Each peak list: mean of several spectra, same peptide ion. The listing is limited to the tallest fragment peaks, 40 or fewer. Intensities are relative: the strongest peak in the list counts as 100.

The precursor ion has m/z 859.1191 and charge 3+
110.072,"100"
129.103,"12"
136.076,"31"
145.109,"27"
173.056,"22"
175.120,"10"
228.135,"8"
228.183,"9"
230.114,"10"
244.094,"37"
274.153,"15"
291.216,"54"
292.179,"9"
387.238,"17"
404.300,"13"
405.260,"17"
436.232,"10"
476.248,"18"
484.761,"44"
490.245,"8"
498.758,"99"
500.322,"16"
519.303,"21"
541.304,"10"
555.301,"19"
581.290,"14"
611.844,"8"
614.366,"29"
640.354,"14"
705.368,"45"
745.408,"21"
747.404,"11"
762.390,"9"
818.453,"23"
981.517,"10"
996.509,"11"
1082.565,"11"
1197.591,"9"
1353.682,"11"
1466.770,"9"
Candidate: (+144.10)-EIINMNHILGVDTYLGENNK(+144.10)
Conf.: 0.99
Mods: an iTRAQ 4-plex tag on the N-terminus and an iTRAQ 4-plex tag on K20 | Calculated mass: 2574.3356 Da | Share of listed intensity explained: 78% | Backbone bonds with an ion: 17 of 19 | Protein match: Ubiquitin carboxyl-terminal hydrolase UCH54 (UCH54, Q8IIJ6) | Taxon: Plasmodium falciparum | Order taken from the database: N6-H7, G16-E17
Fragment assignments:
m/z 110.072: Imm-H
m/z 136.076: Imm-Y
m/z 145.109: cleaved tag
m/z 228.135: internal IN
m/z 244.094: internal EN
m/z 274.153: b1+
m/z 291.216: y1+
m/z 387.238: b2+
m/z 405.260: y2+
m/z 490.245: b7-NH3++
m/z 498.758: b7++
m/z 500.322: b3+
m/z 519.303: y3+
m/z 555.301: b8++
m/z 611.844: b9++
m/z 614.366: b4+
m/z 640.354: b10++
m/z 705.368: y5+
m/z 745.408: b5+
m/z 747.404: b12++
m/z 818.453: y6+
m/z 981.517: y7+
m/z 996.509: b7+
m/z 1082.565: y8+
m/z 1197.591: y9+
m/z 1353.682: y11+
m/z 1466.770: y12+

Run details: Source organism: Plasmodium falciparum. Fragmentation technique: HCD.